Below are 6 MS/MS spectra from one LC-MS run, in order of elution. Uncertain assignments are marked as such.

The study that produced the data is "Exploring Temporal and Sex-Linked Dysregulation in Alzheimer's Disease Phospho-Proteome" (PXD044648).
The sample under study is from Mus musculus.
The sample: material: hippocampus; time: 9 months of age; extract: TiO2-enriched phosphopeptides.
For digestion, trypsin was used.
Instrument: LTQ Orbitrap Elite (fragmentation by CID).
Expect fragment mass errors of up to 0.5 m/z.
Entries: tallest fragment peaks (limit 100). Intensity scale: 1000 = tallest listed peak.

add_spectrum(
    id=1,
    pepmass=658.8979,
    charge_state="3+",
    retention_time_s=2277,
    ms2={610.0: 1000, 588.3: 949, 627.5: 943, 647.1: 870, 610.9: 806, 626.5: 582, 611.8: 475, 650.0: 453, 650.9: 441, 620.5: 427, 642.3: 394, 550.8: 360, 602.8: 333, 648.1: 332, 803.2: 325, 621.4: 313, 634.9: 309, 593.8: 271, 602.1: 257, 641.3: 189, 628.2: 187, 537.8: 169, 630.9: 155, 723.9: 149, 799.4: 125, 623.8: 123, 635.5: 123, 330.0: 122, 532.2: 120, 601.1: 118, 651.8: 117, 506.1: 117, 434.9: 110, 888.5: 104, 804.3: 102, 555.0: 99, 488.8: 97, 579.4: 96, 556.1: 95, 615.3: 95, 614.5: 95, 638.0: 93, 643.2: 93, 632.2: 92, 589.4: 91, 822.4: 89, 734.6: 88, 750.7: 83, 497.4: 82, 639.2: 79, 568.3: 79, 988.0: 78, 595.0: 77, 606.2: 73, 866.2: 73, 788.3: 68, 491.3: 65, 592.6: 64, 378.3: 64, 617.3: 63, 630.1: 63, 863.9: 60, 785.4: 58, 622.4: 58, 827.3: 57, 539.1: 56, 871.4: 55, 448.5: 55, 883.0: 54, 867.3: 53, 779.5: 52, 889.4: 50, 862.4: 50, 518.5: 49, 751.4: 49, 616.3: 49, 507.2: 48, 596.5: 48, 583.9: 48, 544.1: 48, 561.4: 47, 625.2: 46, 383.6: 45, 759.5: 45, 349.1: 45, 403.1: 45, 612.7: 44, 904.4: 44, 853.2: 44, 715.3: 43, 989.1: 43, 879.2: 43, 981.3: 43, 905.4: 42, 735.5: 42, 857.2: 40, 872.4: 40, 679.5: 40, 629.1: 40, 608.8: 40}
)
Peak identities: 378.3: y4, 751.4: y7 +DEE, 981.3: y9 +DD, 620.5: y11^2 +EE, 497.4: b8^2, 555.0: b9^2 +D, 734.6: b12^2 +DDE
Top candidate: HS(ph)LDSDEEDDDEEGSSK selected as M+1
Confidence in the match: 20%
Close rivals: HSLDS(ph)DEEDDDEEGSSK selected as M+1 (prob. 10%)
These differ only in where the modification sits.

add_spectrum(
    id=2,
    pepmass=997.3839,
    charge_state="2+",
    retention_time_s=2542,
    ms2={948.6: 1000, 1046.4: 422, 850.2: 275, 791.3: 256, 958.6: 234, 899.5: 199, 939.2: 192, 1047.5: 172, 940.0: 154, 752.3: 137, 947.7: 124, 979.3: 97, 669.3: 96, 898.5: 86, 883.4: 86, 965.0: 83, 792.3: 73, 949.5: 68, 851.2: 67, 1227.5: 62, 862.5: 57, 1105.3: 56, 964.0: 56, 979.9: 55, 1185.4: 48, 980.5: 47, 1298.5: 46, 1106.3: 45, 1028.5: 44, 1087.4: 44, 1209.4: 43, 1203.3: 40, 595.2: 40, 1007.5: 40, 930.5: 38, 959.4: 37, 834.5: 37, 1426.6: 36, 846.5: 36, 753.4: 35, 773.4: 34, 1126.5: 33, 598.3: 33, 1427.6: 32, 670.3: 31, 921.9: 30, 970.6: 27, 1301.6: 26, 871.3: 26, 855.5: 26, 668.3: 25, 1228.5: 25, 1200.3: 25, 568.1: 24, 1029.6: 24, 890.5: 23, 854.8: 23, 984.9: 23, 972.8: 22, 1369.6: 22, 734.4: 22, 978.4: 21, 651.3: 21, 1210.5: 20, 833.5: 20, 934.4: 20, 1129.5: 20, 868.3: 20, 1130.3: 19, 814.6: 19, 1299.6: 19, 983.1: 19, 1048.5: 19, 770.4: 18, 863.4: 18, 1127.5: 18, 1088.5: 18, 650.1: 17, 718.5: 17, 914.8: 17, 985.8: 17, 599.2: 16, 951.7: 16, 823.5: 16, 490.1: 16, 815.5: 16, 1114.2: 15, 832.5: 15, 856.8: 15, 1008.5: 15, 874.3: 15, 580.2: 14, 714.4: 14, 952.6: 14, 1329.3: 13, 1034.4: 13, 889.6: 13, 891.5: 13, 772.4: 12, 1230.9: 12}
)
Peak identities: 595.2: y6, 791.3: y8 +PV, 862.5: y9 +A, 1046.4: y11 +PS, 1227.5: y12 +T(ph), 1298.5: y13 +A, 1369.6: y14 +A, 1426.6: y15 +G, 883.4: y18^2 +GS(ph)N(deam), 568.1: b5, 1203.3: b12, 773.4: y8-H2O, 598.3: b7-H3PO4, 669.3: b8-H3PO4, 850.2: b9-H3PO4, 1034.4: b11-H3PO4, 1105.3: b12-H3PO4, 1185.4: b12-H2O, 1301.6: b14-H3PO4, 668.3: a7, 948.6: p-H3PO4^2, 599.2: b7-H3PO4 iso1, 670.3: b8-H3PO4 iso1, 792.3: y8 iso1, 851.2: b9-H3PO4 iso1, 863.4: y9 iso1, 1047.5: y11 iso1, 1106.3: b12-H3PO4 iso1, 1228.5: y12 iso1, 1299.6: y13 iso1, 1427.6: y15 iso1
Top candidate: VEGS(ph)N(deam)GAAT(ph)PSAPVC(cam)GSGSK
Confidence in the match: 90%
Close rivals: none close
Chemical formula: C73H122N22O37P2S
Intensity explained: 54%

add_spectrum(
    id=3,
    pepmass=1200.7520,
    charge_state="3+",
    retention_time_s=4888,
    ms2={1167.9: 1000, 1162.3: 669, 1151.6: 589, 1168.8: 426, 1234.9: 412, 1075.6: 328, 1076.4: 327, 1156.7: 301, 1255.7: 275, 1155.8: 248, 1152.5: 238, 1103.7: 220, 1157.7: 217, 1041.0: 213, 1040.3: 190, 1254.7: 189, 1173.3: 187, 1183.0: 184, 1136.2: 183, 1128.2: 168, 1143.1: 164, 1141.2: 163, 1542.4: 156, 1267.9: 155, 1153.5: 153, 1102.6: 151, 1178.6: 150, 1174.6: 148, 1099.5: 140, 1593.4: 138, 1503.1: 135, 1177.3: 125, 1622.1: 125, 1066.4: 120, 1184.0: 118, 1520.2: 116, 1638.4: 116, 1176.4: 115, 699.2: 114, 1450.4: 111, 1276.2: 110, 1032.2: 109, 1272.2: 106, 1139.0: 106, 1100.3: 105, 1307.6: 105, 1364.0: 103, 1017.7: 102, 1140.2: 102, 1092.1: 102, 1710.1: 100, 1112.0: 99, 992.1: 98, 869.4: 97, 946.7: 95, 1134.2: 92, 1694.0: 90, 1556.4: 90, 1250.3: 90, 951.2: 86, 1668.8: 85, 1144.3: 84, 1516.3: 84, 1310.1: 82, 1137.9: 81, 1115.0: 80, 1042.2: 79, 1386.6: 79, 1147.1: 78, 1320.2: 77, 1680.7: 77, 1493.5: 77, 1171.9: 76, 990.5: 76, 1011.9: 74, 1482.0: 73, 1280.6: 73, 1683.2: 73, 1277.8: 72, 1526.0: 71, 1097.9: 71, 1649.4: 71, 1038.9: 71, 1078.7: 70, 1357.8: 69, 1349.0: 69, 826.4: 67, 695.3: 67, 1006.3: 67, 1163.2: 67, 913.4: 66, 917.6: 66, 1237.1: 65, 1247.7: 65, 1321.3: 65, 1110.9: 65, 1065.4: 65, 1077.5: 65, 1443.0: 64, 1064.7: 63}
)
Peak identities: 1065.4: y10, 1011.9: y19^2, 1040.3: y20^2 +G, 1075.6: y21^2 +A, 1254.7: y24^2 +VEE, 1450.4: y27^2 +EDF, 1267.9: b23^2, 990.5: y9-H2O, 1173.3: b10-H2O, 869.4: b16-H3PO4^2, 1276.2: b25-H3PO4^2, 1167.9: p-H3PO4^3
Top candidate: S(ph)DDTSDEDFVEEAGEEDGGS(ph)DGMGGDGSEFLQR selected as M+1
Confidence in the match: 35%
Close rivals: SDDTS(ph)DEDFVEEAGEEDGGS(ph)DGMGGDGSEFLQR selected as M+1 (prob. 15%); S(ph)DDTSDEDFVEEAGEEDGGSDGMGGDGS(ph)EFLQR selected as M+1 (prob. 15%); SDDT(ph)SDEDFVEEAGEEDGGS(ph)DGMGGDGSEFLQR selected as M+1 (prob. 5%)
These differ only in where the modification sits.

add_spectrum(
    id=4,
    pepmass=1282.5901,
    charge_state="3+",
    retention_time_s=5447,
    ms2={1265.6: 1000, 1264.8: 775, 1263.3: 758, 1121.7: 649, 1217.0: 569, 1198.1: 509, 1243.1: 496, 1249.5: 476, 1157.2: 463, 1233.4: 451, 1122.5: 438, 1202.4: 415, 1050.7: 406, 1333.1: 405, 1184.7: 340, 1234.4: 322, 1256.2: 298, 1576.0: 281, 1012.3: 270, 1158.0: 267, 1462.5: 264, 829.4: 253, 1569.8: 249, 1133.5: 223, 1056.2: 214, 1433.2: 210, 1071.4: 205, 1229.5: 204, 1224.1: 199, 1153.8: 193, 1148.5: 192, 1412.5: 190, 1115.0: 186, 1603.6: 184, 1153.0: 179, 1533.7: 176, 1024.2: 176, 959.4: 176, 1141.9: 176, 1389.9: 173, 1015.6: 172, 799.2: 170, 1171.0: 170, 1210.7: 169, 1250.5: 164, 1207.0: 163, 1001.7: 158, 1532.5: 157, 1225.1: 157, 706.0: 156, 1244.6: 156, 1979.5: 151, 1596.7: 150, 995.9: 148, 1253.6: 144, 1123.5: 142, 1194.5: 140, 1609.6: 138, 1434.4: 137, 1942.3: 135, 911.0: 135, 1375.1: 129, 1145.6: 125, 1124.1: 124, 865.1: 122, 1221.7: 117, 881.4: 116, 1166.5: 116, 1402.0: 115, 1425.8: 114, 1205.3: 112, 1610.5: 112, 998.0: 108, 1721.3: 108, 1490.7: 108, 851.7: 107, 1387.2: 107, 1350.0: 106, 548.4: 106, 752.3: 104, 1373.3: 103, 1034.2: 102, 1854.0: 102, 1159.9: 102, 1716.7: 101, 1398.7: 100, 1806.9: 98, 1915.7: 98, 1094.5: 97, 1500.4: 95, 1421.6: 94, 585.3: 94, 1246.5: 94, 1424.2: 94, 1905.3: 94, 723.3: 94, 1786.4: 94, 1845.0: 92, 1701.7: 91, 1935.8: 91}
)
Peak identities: 1050.7: y9, 865.1: y17^2, 959.4: y19^2 +TS, 1121.7: y22^2 +PEV, 1157.2: y23^2 +A, 1207.0: y24^2 +V, 1205.3: b12, 1603.6: b16, 1015.6: b20^2, 1264.8: b26^2, 1569.8: b32^2, 1145.6: y10-H2O, 1249.5: p-H3PO4^3
Top candidate: LAS(ph)PSGSTS(ph)SGLEVVAPEVTSAPVSGPGILDDSATIC(cam)R selected as M+1
Confidence in the match: 10%
Close rivals: LAS(ph)PSGS(ph)TSSGLEVVAPEVTSAPVSGPGILDDSATIC(cam)R selected as M+1 (prob. 10%); LAS(ph)PSGSTSS(ph)GLEVVAPEVTSAPVSGPGILDDSATIC(cam)R selected as M+1 (prob. 10%); LAS(ph)PS(ph)GSTSSGLEVVAPEVTSAPVSGPGILDDSATIC(cam)R selected as M+1 (prob. 10%)
These differ only in where the modification sits.

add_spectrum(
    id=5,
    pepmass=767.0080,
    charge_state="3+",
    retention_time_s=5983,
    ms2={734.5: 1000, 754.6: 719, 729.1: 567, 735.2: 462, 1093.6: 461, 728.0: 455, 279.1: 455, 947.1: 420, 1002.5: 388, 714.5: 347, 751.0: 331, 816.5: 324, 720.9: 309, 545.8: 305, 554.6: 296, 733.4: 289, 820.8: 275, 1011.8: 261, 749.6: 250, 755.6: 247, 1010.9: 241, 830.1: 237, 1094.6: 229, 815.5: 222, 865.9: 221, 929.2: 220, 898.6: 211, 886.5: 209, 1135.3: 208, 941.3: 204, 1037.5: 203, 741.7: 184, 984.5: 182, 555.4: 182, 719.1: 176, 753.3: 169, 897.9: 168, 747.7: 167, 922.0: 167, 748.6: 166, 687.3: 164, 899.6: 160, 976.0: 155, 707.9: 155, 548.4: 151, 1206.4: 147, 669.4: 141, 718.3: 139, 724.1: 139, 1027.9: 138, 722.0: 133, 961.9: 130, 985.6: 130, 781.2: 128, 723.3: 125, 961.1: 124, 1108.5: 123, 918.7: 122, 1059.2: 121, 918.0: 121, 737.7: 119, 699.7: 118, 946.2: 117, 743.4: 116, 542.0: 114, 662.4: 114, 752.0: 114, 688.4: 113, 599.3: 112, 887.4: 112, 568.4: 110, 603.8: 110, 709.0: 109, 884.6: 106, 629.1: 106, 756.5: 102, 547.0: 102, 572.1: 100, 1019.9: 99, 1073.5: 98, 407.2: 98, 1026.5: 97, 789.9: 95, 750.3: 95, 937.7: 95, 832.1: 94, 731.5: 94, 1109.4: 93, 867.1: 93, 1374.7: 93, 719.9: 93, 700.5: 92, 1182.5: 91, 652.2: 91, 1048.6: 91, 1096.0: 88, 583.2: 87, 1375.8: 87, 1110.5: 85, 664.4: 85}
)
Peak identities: 279.1: y2 +PY, 407.2: y3 +Q, 754.6: y6 +IAY, 1093.6: y9 +PEI, 1135.3: b9, 568.4: b9^2, 1206.4: b10 +A, 652.2: b11^2 +P, 830.1: b14^2 +EII, 947.1: b16^2 +AY, 1037.5: b9-H3PO4, 1108.5: b10-H3PO4, 816.5: b15-H3PO4^2, 961.9: b17-H3PO4^2, 1010.9: b17^2 or b18-H3PO4^2, 734.5: p-H3PO4^3, 755.6: y6 iso1, 1094.6: y9 iso1, 1109.4: b10-H3PO4 iso1
Top candidate: TFC(cam)GT(ph)PDYIAPEIIAYQPY
Confidence in the match: 80%
Close rivals: T(ph)FC(cam)GTPDYIAPEIIAYQPY (prob. 10%)
These differ only in where the modification sits.

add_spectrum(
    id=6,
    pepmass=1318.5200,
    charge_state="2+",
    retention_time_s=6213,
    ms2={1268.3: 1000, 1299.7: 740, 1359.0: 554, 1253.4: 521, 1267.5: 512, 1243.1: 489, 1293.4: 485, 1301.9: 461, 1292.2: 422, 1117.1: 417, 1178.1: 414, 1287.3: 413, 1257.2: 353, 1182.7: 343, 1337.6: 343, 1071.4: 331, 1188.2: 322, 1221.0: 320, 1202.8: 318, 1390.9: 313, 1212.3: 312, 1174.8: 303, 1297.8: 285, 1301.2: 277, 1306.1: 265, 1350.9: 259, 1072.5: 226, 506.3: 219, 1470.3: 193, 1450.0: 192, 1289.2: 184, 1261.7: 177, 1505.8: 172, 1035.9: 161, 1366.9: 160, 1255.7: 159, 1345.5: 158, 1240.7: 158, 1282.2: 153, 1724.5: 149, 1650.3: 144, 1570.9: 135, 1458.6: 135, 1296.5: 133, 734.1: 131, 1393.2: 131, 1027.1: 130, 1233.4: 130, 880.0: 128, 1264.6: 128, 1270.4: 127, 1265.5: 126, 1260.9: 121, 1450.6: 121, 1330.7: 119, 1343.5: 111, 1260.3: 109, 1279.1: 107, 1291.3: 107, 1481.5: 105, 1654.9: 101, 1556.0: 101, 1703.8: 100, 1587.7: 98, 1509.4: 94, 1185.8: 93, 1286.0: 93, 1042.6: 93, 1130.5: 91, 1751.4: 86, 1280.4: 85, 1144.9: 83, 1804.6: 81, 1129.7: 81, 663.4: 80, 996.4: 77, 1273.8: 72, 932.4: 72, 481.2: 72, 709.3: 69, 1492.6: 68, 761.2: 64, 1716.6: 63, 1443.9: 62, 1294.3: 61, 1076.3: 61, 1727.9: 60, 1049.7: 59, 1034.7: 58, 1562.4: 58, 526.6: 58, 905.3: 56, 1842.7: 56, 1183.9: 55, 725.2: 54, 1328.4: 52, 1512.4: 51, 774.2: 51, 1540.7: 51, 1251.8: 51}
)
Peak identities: 1345.5: y10, 905.3: b11, 1233.4: b15, 1270.4: y9-H2O, 1328.4: y10-NH3, 1071.4: b13-H2O, 1072.5: b13-H2O iso1
Top candidate: DGSGGASGTSQPSSGGGSS(ph)NS(ph)RERHR selected as M+1
Confidence in the match: 15%
Close rivals: DGSGGASGTSQPSSGGGS(ph)SNS(ph)RERHR selected as M+1 (prob. 10%); DGSGGASGTSQPSSGGGS(ph)S(ph)NSRERHR selected as M+1 (prob. 10%); DGSGGASGTSQPS(ph)S(ph)GGGSSNSRERHR selected as M+1 (prob. 5%)
These differ only in where the modification sits.